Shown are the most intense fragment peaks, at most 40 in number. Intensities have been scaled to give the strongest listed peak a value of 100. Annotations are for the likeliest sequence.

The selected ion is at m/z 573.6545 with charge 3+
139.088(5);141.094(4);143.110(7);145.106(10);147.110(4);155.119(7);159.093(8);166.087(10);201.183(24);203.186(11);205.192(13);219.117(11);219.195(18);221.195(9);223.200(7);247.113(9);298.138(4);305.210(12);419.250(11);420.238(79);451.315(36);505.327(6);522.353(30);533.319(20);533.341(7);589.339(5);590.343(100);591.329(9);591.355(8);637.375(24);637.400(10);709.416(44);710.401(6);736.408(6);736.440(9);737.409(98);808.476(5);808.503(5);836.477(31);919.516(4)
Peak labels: y1 +K(itraq8) 451.32, y2 +A 522.35, y3 +D 637.38, y4 +V 736.44, b1 +(itraq8)-D 420.24, b2 +I 533.32, b3 +G 590.34, b4 +F 737.41, b5 +V 836.48, b6-CH4SO 919.52, a2 505.33, a4 709.42, cleaved tag 305.21
Likeliest peptide: (itraq8)-DIGFVM(ox)VDAK(itraq8), probability 99%
Elemental formula: C63[13C]14H127N17[15N]2O22S | Theoretical neutral mass: 1717.9534 Da | Explained intensity: 68% | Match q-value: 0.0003 | Protein match: Calsequestrin (CASQ2, A0ABI7YF94) | Position in protein: 88-97 | Order not shown by the fragments: none

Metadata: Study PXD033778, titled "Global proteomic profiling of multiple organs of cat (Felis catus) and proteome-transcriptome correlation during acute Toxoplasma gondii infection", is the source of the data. The sample was prepared from Felis catus. Sample details: time: 7 days post-infection. The protein sample was treated with trypsin for digestion. Recorded on TripleTOF 5600.